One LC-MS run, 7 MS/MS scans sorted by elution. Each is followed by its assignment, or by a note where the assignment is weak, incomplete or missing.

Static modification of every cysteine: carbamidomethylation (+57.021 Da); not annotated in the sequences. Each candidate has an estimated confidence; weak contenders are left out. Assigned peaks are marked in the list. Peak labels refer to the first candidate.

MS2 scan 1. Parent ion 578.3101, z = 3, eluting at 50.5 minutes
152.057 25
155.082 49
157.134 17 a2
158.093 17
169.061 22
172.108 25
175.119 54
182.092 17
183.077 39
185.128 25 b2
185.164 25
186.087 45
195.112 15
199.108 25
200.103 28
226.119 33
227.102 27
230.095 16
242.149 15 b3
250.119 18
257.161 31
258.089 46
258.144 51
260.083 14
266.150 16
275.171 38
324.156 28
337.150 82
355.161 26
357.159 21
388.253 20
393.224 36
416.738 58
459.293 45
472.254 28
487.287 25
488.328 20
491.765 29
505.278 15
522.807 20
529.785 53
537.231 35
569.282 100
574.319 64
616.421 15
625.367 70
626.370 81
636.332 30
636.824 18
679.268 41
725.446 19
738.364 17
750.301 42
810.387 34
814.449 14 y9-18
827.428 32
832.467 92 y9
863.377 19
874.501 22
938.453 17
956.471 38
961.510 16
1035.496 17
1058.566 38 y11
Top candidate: ALGERFEPGFATAAVPV with an M+1 precursor (0.30) / YLALM[Oxidation]AAVWRHVMR (0.10)

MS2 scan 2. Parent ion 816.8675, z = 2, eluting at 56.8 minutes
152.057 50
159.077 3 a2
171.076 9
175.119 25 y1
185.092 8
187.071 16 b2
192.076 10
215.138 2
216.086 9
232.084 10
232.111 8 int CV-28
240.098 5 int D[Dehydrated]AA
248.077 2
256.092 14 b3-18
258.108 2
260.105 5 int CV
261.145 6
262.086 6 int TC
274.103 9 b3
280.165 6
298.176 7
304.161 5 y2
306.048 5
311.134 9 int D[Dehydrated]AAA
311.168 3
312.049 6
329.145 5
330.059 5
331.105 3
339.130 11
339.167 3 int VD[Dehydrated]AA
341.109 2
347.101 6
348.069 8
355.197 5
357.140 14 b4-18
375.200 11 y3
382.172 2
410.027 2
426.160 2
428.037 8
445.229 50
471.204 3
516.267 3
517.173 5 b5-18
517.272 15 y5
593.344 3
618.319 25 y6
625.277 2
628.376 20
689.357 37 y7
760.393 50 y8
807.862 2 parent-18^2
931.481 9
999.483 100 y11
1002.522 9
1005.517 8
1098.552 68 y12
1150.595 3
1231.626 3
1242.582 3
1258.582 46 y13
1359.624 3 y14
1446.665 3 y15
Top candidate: ADSTCVD[Dehydrated]AAAATAAAER (0.85)

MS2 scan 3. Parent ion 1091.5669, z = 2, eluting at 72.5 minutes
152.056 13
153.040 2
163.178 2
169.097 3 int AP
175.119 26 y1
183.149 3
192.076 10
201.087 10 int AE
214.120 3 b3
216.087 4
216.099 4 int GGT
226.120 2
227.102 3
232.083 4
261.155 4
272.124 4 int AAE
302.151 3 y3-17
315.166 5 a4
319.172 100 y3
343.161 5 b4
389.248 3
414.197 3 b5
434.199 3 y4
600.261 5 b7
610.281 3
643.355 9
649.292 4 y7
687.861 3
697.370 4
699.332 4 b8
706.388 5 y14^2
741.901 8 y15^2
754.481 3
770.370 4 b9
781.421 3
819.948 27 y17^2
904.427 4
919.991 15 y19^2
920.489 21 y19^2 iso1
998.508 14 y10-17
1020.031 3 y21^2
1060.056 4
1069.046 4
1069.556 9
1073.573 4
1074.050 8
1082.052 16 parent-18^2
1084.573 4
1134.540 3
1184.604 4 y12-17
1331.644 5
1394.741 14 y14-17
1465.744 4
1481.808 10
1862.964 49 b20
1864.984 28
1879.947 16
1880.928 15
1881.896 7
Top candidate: AAAEAEGVAPISVPIRGGTDGSR with an M+1 precursor (0.99)

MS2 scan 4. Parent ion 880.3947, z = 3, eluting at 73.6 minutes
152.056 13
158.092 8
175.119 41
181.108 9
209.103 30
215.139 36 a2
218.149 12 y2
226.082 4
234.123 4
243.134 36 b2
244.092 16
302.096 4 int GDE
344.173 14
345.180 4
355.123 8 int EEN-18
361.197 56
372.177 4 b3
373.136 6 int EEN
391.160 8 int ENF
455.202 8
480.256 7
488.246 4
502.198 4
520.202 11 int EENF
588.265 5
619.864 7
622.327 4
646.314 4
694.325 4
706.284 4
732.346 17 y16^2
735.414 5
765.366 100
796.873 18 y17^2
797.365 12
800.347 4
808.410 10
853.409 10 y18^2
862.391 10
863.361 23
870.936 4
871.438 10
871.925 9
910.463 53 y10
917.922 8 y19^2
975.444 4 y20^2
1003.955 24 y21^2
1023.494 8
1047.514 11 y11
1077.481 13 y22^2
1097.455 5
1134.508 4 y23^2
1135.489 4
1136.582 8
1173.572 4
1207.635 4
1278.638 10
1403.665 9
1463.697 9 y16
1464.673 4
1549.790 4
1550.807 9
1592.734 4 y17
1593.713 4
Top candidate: LEENFGDEIEGSSGQHPGTD[Dehydrated]SPGVAK (0.25) / LEENFGDEIEGSSGQHPGT[Dehydrated]DSPGVAK (0.10)

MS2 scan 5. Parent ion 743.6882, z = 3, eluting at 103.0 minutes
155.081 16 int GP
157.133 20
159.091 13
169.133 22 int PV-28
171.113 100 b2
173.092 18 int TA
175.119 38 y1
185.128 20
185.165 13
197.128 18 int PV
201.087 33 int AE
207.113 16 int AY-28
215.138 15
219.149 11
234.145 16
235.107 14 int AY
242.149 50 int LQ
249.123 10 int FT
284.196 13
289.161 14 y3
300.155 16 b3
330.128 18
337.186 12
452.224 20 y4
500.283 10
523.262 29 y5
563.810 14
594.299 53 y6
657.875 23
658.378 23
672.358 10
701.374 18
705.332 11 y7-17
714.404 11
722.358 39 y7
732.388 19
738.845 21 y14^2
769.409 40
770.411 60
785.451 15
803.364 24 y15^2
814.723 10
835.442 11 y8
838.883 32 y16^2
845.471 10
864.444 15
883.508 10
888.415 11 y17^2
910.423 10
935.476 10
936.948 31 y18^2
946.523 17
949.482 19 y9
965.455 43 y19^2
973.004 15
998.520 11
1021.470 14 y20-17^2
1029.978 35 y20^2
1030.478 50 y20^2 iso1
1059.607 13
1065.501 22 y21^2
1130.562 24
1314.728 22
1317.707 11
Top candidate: VAEGPVAEAFTADNLQAAYGGR, carrying a sodium ion in place of a proton (+21.982 Da) at an undetermined site (0.90)

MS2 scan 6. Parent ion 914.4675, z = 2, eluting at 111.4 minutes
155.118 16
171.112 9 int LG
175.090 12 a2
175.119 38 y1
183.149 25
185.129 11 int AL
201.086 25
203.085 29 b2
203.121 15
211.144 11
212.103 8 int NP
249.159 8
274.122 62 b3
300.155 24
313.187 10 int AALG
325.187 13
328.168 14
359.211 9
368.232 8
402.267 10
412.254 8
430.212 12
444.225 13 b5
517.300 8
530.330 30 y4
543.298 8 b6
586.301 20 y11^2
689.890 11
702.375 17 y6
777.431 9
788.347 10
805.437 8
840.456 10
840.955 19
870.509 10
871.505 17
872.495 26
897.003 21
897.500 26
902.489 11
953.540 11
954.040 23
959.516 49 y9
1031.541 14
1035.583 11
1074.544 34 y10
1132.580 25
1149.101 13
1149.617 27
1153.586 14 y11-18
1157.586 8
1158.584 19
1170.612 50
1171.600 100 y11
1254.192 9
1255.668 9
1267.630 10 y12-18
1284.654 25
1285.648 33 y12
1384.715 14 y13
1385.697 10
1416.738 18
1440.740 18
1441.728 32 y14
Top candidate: MAALGVNPN[Deamidated]SGLGDLLER (0.95)

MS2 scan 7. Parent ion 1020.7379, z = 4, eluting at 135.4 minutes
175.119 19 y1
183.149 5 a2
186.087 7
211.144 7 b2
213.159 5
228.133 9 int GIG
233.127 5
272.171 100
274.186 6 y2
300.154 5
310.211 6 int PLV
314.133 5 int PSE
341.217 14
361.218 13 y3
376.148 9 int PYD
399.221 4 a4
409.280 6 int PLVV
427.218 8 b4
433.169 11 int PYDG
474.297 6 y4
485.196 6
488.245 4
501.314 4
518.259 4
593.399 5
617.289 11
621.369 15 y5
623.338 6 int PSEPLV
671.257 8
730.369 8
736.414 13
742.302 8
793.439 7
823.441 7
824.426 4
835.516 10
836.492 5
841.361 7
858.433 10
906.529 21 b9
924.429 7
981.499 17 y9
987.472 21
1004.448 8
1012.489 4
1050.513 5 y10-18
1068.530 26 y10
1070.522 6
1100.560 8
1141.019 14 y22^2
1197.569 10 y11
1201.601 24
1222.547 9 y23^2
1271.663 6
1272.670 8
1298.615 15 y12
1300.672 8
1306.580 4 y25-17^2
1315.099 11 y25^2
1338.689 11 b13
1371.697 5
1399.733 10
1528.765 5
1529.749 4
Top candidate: LPSEPLVVAPYDGIGQYGGQFDALSNATESGTSDFLSVR with a sodium ion in place of a proton (+21.982 Da) (unlocalised) (0.40)

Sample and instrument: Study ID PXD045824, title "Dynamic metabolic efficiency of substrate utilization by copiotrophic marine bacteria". Species listed for the study: Alteromonas macleodii and Ruegeria pomeroyi DSS-3. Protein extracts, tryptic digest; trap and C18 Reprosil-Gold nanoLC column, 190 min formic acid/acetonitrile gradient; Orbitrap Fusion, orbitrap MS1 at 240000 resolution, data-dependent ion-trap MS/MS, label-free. Sample details: strain: DSS-3; material: cells; medium: glucose + acetate. Protein digestion was performed with trypsin. Instrument = Orbitrap Fusion.